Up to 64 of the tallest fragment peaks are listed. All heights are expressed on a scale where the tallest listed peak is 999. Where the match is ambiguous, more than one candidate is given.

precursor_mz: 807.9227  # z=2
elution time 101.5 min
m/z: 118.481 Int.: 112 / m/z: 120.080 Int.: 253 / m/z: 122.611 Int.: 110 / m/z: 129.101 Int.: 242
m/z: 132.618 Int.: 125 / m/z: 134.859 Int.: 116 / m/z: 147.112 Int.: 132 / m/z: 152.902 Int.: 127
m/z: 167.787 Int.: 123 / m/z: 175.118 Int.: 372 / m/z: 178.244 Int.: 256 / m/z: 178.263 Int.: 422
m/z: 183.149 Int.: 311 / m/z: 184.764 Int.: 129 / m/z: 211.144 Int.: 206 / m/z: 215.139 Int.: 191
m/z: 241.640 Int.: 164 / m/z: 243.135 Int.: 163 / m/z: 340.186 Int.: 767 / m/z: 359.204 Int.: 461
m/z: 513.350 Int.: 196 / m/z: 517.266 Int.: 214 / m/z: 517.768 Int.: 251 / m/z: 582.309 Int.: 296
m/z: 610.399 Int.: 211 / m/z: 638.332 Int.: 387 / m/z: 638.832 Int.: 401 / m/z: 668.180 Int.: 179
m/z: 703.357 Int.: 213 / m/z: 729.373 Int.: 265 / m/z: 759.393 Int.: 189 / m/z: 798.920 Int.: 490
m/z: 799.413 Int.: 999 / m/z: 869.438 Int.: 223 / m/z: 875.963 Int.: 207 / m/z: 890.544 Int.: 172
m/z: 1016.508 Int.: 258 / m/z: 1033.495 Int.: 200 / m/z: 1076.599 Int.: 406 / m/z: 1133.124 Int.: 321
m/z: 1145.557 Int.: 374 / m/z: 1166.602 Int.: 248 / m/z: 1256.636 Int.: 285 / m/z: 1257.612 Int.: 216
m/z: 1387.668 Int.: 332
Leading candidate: PLEIEFWQGRPSR
Chance of being right: 99%
Elemental formula: C74H111N21O20
Backbone bonds with an ion: 7 of 12
Precursor neutral mass: 1613.831 Da
Specificity: one end was not made by the enzyme
Order not fixed by the main ion series: I4-E5, W7-R10, P11-S12
Ions assigned: imm F = 120.080; y(1)+ = 175.118; a(2)+ = 183.149; b(2)+ = 211.144; internal LE-CO = 215.139; internal LE = 243.135; b(3)+ = 340.186; y(3)+ = 359.204; y(8)++ = 517.266; y(8)++ isotope = 517.768; b(5)+ = 582.309; y(10)++ = 638.332; y(10)++ isotope = 638.832; b(6)+ = 729.373; y(12)++ = 759.393; precursor-H2O++ = 798.920; precursor-NH3++ = 799.413; y(7)-NH3+ = 869.438; y(8)-NH3+ = 1016.508; y(9)-NH3+ = 1145.557; b(10)+ = 1256.636; y(11)-NH3+ = 1387.668

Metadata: Sample conditions: organism: Saccharomyces cerevisiae. Protease for the digest: trypsin. Spectra were acquired by HCD fragmentation.